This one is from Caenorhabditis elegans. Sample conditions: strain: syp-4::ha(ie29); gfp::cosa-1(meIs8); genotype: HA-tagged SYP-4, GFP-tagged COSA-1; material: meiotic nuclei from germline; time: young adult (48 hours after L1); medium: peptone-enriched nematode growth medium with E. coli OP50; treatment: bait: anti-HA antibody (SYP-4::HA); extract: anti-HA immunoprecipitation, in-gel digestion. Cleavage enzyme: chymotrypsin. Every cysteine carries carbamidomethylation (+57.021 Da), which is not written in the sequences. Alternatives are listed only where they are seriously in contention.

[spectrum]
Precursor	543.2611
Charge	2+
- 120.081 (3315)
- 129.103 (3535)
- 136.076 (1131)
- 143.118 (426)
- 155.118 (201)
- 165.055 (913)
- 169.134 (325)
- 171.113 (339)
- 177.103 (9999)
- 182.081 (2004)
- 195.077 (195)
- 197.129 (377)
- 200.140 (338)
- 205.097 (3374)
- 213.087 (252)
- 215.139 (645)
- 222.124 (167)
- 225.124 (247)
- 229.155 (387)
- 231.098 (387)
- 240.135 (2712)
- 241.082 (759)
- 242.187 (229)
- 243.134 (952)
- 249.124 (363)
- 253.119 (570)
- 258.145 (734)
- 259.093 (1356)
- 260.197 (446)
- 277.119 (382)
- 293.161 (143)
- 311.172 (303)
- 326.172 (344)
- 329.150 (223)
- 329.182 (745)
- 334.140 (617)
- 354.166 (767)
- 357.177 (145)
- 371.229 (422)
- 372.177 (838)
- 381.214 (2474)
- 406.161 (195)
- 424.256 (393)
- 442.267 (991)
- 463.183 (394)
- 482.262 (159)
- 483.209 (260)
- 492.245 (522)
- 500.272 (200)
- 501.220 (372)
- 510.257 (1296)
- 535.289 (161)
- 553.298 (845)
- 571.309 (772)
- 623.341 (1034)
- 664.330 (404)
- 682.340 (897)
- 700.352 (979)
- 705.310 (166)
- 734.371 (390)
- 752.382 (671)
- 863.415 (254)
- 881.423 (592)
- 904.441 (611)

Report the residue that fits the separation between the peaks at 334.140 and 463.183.
That is a gap of 129.043, so it matches glutamate (E) (residue mass 129.043).

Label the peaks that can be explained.
182.081 [y1+ +Y], 253.119 [y2+ +A], 381.214 [y3+ +K], 510.257 [y4+ +E], 623.341 [y5+ +L], 752.382 [y6+ +E], 881.423 [y7+ +E], 205.097 [b2+ +GF], 334.140 [b3+ +E], 463.183 [b4+ +E], 705.310 [b6+ +LE], 904.441 [b8+ +KA], 492.245 [y4-H2O+], 734.371 [y6-H2O+], 863.415 [y7-H2O+], 177.103 [a2+], 200.140 [internal KA], 215.139 [internal EL-CO], 225.124 [internal EL-H2O], 231.098 [internal EE-CO], 240.135 [internal EK-H2O], 241.082 [internal EE-H2O], 243.134 [internal EL], 249.124 [internal FE-CO], 258.145 [internal EK], 259.093 [internal EE], 277.119 [internal FE], 311.172 [internal EKA-H2O], 329.182 [internal EKA], 354.166 [internal EEL-H2O], 371.229 [internal LEK], 372.177 [internal EEL], 406.161 [internal FEE], 442.267 [internal LEKA], 500.272 [internal ELEK], 501.220 [internal EELE], 120.081 [immonium F], 136.076 [immonium Y]

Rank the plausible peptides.
GFEELEKAY
Conf.: confident, 99%
Not ruled out: none in contention

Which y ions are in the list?
y1, y2, y3, y4, y5, y6 and y7.

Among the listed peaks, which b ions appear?
b2, b3, b4, b6 and b8.